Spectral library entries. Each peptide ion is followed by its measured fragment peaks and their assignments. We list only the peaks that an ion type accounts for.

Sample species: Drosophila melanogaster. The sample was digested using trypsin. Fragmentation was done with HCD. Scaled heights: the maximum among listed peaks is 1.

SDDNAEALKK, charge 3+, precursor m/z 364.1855
Mz=129.1030; i=1.00; id=y1-H2O
Mz=459.3311; i=0.56; id=y4
Mz=175.0723; i=0.48; id=a2
Mz=203.0673; i=0.48; id=b2
Mz=659.4119; i=0.44; id=y6
Mz=275.2090; i=0.38; id=y2
Mz=588.3749; i=0.37; id=y5
Mz=147.1135; i=0.36; id=y1
Mz=102.0559; i=0.35; id=imm E
Mz=185.0566; i=0.34; id=b2-H2O
Mz=230.0782; i=0.31; id=int(DN)
Mz=130.0870; i=0.24; id=y1-NH3
Mz=388.2936; i=0.18; id=y3
Mz=242.1874; i=0.16; id=int(LK)
Mz=231.0623; i=0.15; id=int(DD)
Mz=570.3641; i=0.14; id=y5-H2O
Mz=201.0881; i=0.13; id=int(AE)
Mz=773.4551; i=0.12; id=y7
Mz=503.1752; i=0.11; id=b5
Mz=444.7448; i=0.11; id=y8++
Mz=272.1253; i=0.10; id=int(AEA)
Mz=345.1055; i=0.10; id=int(DDN)
Mz=318.0948; i=0.09; id=b3
Mz=202.0828; i=0.09; id=int(DN-CO)
Mz=301.1161; i=0.08; id=int(DNA)
Mz=257.1984; i=0.08; id=y2-H2O
Mz=186.0881; i=0.08; id=int(NA)
Mz=432.1396; i=0.08; id=b4
Mz=173.0930; i=0.07; id=int(AE-CO)
Mz=502.2586; i=0.06; id=y9++
Mz=158.0934; i=0.06; id=int(NA-CO)
Mz=436.2312; i=0.06; id=y8-NH3++
Mz=756.4309; i=0.06; id=y7-NH3
Mz=330.2094; i=0.05; id=y6++
Mz=641.4016; i=0.05; id=y6-H2O
Mz=416.1437; i=0.04; id=int(DDNA)
Mz=385.2103; i=0.04; id=int(AEAL)
Mz=157.1343; i=0.04; id=int(AL-CO)
Mz=300.0837; i=0.04; id=b3-H2O
Mz=493.2534; i=0.04; id=y9-H2O++
Mz=230.1692; i=0.04; id=y4++
Mz=313.2248; i=0.04; id=int(ALK)
Mz=387.2313; i=0.04; id=y7++
Mz=285.6856; i=0.04; id=y5-H2O++
Mz=314.1726; i=0.04; id=int(EAL)
Mz=185.1294; i=0.04; id=int(AL)
Mz=486.1490; i=0.04; id=b5-NH3
Mz=485.1653; i=0.04; id=b5-H2O
Mz=414.1287; i=0.04; id=b4-H2O
Mz=101.1081; i=0.03; id=imm K
Mz=442.2694; i=0.03; id=int(EALK)
Mz=378.7179; i=0.03; id=y7-NH3++
Mz=258.1832; i=0.03; id=y2-NH3
Mz=315.1313; i=0.03; id=int(NAE)
Mz=386.1689; i=0.02; id=int(NAEA)
Match probability: 0.99

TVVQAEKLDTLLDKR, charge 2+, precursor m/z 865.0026
Mz=303.2153; i=1.00; id=y2
Mz=1301.7482; i=0.36; id=y11
Mz=201.1242; i=0.36; id=b2
Mz=175.1198; i=0.34; id=y1
Mz=173.1295; i=0.34; id=a2
Mz=973.5711; i=0.30; id=y8
Mz=1101.6709; i=0.30; id=y9
Mz=745.4604; i=0.26; id=y6
Mz=1230.7111; i=0.25; id=y10
Mz=1426.7809; i=0.24; id=b13
Mz=860.4858; i=0.22; id=y7
Mz=228.1351; i=0.19; id=int(VQ)
Mz=764.9420; i=0.18; id=y13++
Mz=1528.8732; i=0.12; id=y13
Mz=499.2913; i=0.12; id=b5
Mz=869.5123; i=0.12; id=b8
Mz=300.1929; i=0.12; id=b3
Mz=984.5354; i=0.11; id=b9
Mz=428.2537; i=0.09; id=b4
Mz=706.8988; i=0.08; id=y12-NH3++
Mz=856.4910; i=0.08; id=p-NH3++
Mz=1411.7925; i=0.07; id=y12-H2O
Mz=628.3300; i=0.07; id=b6
Mz=418.2424; i=0.07; id=y3
Mz=329.1483; i=0.06; id=int(QAE)
Mz=101.0719; i=0.05; id=imm Q
Match probability: 0.99

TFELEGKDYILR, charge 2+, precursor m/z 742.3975
Mz=221.1295; i=1.00; id=a2
Mz=864.4983; i=0.78; id=y7
Mz=249.1245; i=0.67; id=b2
Mz=993.5413; i=0.62; id=y8
Mz=378.1674; i=0.50; id=b3
Mz=1106.6250; i=0.45; id=y9
Mz=1235.6692; i=0.39; id=y10
Mz=564.3528; i=0.28; id=y4
Mz=679.3801; i=0.23; id=y5
Mz=175.1198; i=0.23; id=y1
Mz=120.0815; i=0.18; id=imm F
Mz=618.3365; i=0.11; id=y10++
Mz=807.4792; i=0.10; id=y6
Mz=1217.6632; i=0.09; id=y10-H2O
Mz=215.1402; i=0.09; id=int(EL-CO)
Mz=491.2510; i=0.08; id=b4
Mz=277.1199; i=0.08; id=int(FE)
Mz=243.1355; i=0.08; id=int(EL)
Mz=553.8143; i=0.07; id=y9++
Mz=136.0763; i=0.07; id=imm Y
Mz=288.2039; i=0.07; id=y2
Mz=360.1558; i=0.07; id=b3-H2O
Mz=975.5306; i=0.07; id=y8-H2O
Mz=102.0558; i=0.06; id=imm E
Mz=1218.6505; i=0.06; id=y10-NH3
Mz=609.3333; i=0.06; id=y10-H2O++
Mz=691.8707; i=0.05; id=y11++
Mz=225.1238; i=0.04; id=int(EL-H2O)
Mz=401.2886; i=0.03; id=y3
Mz=920.4395; i=0.03; id=b8
Mz=186.1242; i=0.03; id=int(GK)
Mz=488.2681; i=0.03; id=y8-H2O++
Mz=432.7520; i=0.03; id=y7++
Mz=847.4677; i=0.03; id=y7-NH3
Mz=390.2029; i=0.02; id=int(FEL)
Mz=733.3881; i=0.02; id=p-H2O++
Mz=497.2749; i=0.02; id=y8++
Mz=158.0930; i=0.02; id=y1-NH3
Mz=463.2577; i=0.02; id=a4
Mz=231.1138; i=0.02; id=b2-H2O
Mz=187.0724; i=0.02; id=int(EG)
Mz=372.1783; i=0.02; id=int(ELE)
Match probability: 0.99

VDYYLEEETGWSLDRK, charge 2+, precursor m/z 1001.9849
Mz=136.0765; i=1.00; id=imm Y
Mz=1220.5936; i=0.50; id=y10
Mz=1349.6440; i=0.48; id=y11
Mz=378.1671; i=0.40; id=b3
Mz=303.2156; i=0.36; id=y2
Mz=1091.5549; i=0.28; id=y9
Mz=1462.7198; i=0.25; id=y12
Mz=513.2370; i=0.24; id=a4
Mz=962.5119; i=0.23; id=y8
Mz=861.4644; i=0.21; id=y7
Mz=618.3595; i=0.20; id=y5
Mz=442.1635; i=0.19; id=int(DYY)
Mz=299.1403; i=0.18; id=int(YY-CO)
Mz=327.1345; i=0.15; id=int(YY)
Mz=1331.6282; i=0.13; id=y11-H2O
Mz=277.1562; i=0.11; id=int(YL)
Mz=406.2003; i=0.10; id=int(YLE)
Mz=215.1033; i=0.10; id=b2
Mz=541.2339; i=0.10; id=b4
Mz=129.1033; i=0.09; id=y1-H2O
Mz=249.1613; i=0.07; id=int(YL-CO)
Match probability: 0.90

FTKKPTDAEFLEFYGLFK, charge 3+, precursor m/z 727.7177
Mz=120.0815; i=1.00; id=imm F
Mz=129.1030; i=0.77; id=y1-H2O
Mz=903.4659; i=0.40; id=y7
Mz=136.0763; i=0.26; id=imm Y
Mz=774.4194; i=0.22; id=y6
Mz=147.1135; i=0.22; id=y1
Mz=130.0870; i=0.18; id=y1-NH3
Mz=1016.5507; i=0.18; id=y8
Mz=627.3527; i=0.17; id=y5
Mz=221.1295; i=0.15; id=a2
Mz=464.2884; i=0.13; id=y4
Mz=249.1240; i=0.13; id=b2
Mz=1018.5268; i=0.12; id=b9
Mz=294.1815; i=0.11; id=y2
Mz=1163.6238; i=0.08; id=y9
Mz=1165.5977; i=0.08; id=b10
Mz=885.4518; i=0.07; id=y7-H2O
Mz=102.0558; i=0.05; id=imm E
Match probability: 0.99

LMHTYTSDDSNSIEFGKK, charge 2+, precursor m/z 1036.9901
Mz=382.1923; i=1.00; id=b3
Mz=110.0722; i=0.85; id=imm H
Mz=1427.6709; i=0.84; id=y13
Mz=239.1151; i=0.60; id=int(HT)
Mz=1590.7427; i=0.57; id=y14
Mz=479.2995; i=0.53; id=y4
Mz=129.1030; i=0.50; id=y1-H2O
Mz=483.2409; i=0.44; id=b4
Mz=1691.7769; i=0.41; id=y15
Mz=1326.6201; i=0.40; id=y12
Mz=608.3426; i=0.37; id=y5
Mz=914.9257; i=0.32; id=y16++
Mz=1124.5594; i=0.31; id=y10
Mz=1009.5356; i=0.31; id=y9
Mz=628.2948; i=0.29; id=b5-H2O
Mz=905.9217; i=0.28; id=y16-H2O++
Mz=465.2298; i=0.26; id=b4-H2O
Mz=186.1246; i=0.23; id=int(GK)
Mz=332.2309; i=0.22; id=y3
Mz=269.1074; i=0.21; id=int(MH)
Mz=646.3052; i=0.18; id=b5
Mz=364.1824; i=0.17; id=b3-H2O
Mz=729.3357; i=0.15; id=b6-H2O
Mz=618.3116; i=0.15; id=a5
Mz=217.1384; i=0.14; id=a2
Mz=1352.5471; i=0.13; id=b12
Mz=275.2083; i=0.13; id=y2
Match probability: 0.99